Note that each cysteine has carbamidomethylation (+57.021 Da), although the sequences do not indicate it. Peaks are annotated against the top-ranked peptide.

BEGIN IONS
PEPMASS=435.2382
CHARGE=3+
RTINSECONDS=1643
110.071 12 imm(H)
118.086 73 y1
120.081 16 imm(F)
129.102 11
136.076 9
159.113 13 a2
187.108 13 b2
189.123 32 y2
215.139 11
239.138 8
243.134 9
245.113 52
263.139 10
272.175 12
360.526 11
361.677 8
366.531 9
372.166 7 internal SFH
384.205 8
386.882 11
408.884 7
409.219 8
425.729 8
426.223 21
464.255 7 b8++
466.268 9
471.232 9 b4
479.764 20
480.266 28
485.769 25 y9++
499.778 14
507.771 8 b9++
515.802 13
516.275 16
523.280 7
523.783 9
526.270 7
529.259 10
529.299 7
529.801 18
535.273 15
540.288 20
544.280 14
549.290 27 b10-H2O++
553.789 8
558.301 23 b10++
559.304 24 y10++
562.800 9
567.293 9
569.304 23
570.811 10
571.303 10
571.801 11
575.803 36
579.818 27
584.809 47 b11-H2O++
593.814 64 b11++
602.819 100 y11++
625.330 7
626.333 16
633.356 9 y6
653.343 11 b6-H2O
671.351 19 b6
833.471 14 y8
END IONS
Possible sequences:
#1 VSFHSIKQSTAV - very strong
PTMs: none
Chemical formula: C58H94N16O18
Calculated monoisotopic mass: 1302.6932 Da
Precursor error: -0.3 ppm
Explained intensity: 49%
Bond coverage: 9 of 11
Order not fixed by the main ion series: S5-I6, K7-Q8

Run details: Conditions of this sample: run type: standard. Precursors were fragmented using HCD. Material: synthetic peptides.